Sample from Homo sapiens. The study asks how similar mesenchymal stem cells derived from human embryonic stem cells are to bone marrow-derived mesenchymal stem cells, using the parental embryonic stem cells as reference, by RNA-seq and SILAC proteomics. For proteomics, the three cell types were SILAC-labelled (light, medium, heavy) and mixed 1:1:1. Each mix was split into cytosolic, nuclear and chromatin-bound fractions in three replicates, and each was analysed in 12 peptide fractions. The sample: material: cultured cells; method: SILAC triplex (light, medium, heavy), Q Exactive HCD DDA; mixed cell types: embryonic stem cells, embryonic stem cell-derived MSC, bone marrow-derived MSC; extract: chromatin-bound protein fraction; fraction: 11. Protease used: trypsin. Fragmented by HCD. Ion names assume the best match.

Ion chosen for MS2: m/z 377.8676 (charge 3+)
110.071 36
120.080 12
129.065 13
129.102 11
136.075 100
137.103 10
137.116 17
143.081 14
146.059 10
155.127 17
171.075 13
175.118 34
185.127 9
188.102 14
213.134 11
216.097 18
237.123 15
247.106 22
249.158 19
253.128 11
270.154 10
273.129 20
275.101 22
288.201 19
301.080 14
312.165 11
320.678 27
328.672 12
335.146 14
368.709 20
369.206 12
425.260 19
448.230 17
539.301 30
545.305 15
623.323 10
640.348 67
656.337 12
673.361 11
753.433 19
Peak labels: 175.118 [y1+], 288.201 [y2+], 425.260 [y3+], 213.134 [y3++], 539.301 [y4+], 270.154 [y4++], 640.348 [y5+], 320.678 [y5++], 753.433 [y6+], 216.097 [b2+], 623.323 [y5-NH3+], 312.165 [y5-NH3++], 368.709 [y6-NH3++], 188.102 [a2+], 110.071 [H immonium], 136.075 [Y immonium]
Peptide matches:
#1 NTYLTNHLR, secure, 99%
PTMs: none
Elemental formula: C49H78N16O15
Theoretical neutral mass: 1130.5833 Da
Mass error: -2.0 ppm
Matched intensity: 57%
From protein: Zinc finger protein 697 (ZNF697, Q5TEC3)
Residues the ladder does not order: N1-T2